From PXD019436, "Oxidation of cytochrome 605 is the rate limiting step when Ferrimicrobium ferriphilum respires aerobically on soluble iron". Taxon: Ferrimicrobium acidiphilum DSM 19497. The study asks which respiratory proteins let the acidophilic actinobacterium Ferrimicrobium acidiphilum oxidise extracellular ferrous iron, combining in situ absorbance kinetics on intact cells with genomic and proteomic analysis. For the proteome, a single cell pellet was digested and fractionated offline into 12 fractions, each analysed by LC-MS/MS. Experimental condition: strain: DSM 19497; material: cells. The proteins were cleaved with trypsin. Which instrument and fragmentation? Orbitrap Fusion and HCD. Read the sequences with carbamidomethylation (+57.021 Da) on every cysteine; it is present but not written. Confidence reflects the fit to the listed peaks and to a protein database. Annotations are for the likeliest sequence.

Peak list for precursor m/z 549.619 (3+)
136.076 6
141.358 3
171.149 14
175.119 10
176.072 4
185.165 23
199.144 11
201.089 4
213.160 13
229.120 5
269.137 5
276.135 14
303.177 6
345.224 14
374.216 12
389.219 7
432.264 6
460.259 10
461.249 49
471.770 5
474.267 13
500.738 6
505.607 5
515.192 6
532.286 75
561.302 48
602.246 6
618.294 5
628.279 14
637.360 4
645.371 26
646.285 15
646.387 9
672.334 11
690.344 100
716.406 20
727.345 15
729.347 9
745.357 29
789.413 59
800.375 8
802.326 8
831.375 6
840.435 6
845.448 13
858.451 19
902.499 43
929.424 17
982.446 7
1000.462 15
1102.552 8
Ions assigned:
- y6, 690.344
- y7, 789.413
- y5, 561.302
- y8, 902.499
- b7, 745.357
- a2, 185.165
- b8, 858.451
- b7-H2O, 727.345
- b6, 646.285
- b6-H2O, 628.279
- y3, 345.224
- b2, 213.160
- y4, 474.267
- y6-H2O, 672.334
- y1, 175.119
- b8-H2O, 840.435
- a6, 618.294
- y4-NH3++, 229.120
Best hit: IVADCSVLVESEVAR
Confidence: confident, 99%
Monoisotopic mass: 1645.8345 Da
Share of listed intensity explained: 52%
From protein: ATP synthase subunit delta (atpD2, A0A0D8FWA4)
Residues: 206-220
Organism: Ferrimicrobium acidiphilum
Order not shown by the fragments: I1-V2, A3-S6, V13-A14